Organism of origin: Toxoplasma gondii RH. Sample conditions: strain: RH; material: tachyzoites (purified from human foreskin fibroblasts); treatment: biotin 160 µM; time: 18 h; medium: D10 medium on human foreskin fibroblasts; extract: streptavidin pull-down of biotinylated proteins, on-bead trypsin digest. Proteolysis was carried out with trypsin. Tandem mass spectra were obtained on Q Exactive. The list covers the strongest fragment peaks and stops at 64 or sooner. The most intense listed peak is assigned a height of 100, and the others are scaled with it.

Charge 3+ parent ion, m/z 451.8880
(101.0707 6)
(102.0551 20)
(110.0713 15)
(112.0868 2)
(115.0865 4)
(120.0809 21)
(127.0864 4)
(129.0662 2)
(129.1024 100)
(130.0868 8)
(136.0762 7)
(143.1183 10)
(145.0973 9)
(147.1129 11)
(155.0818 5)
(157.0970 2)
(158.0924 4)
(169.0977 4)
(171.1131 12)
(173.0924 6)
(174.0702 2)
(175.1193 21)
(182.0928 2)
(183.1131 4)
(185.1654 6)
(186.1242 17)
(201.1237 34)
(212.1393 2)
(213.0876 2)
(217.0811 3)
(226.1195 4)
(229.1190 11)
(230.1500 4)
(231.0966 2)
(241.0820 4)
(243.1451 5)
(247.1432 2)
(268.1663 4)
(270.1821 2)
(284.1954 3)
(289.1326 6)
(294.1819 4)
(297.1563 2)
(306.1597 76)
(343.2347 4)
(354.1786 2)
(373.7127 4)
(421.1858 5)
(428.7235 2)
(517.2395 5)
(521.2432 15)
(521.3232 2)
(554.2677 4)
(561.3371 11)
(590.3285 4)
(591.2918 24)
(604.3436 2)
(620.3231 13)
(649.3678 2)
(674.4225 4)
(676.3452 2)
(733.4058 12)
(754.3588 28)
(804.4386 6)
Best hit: VEEGGKYGLDMR [0.99]
PTMs: none
Calculated monoisotopic mass: 1352.6395 Da
Error: +2.0 ppm
Explained intensity: 40%
Cleavages seen: 6 of 11
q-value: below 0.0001
Organism: Toxoplasma gondii
Precursor neutral mass: 1352.642 Da
Fragment matches:
(101.0707 6) (none)
(102.0551 20) (E immonium)
(110.0713 15) (none)
(112.0868 2) (R-NH3 immonium)
(115.0865 4) (none)
(120.0809 21) (none)
(127.0864 4) (none)
(129.0662 2) (none)
(129.1024 100) (none)
(130.0868 8) (none)
(136.0762 7) (Y immonium)
(143.1183 10) (none)
(145.0973 9) (none)
(147.1129 11) (none)
(155.0818 5) (none)
(157.0970 2) (none)
(158.0924 4) (y1-NH3)
(169.0977 4) (none)
(171.1131 12) (none)
(173.0924 6) (none)
(174.0702 2) (none)
(175.1193 21) (y1)
(182.0928 2) (none)
(183.1131 4) (none)
(185.1654 6) (none)
(186.1242 17) (none)
(201.1237 34) (a2)
(212.1393 2) (none)
(213.0876 2) (none)
(217.0811 3) (none)
(226.1195 4) (none)
(229.1190 11) (b2)
(230.1500 4) (none)
(231.0966 2) (none)
(241.0820 4) (none)
(243.1451 5) (internal GGK)
(247.1432 2) (none)
(268.1663 4) (none)
(270.1821 2) (none)
(284.1954 3) (none)
(289.1326 6) (y2-NH3)
(294.1819 4) (none)
(297.1563 2) (none)
(306.1597 76) (y2)
(343.2347 4) (none)
(354.1786 2) (none)
(373.7127 4) (none)
(421.1858 5) (y3)
(428.7235 2) (none)
(517.2395 5) (y4-NH3)
(521.2432 15) (none)
(521.3232 2) (none)
(554.2677 4) (y10-H2O++)
(561.3371 11) (none)
(590.3285 4) (none)
(591.2918 24) (y5)
(604.3436 2) (none)
(620.3231 13) (none)
(649.3678 2) (none)
(674.4225 4) (none)
(676.3452 2) (none)
(733.4058 12) (none)
(754.3588 28) (y6)
(804.4386 6) (none)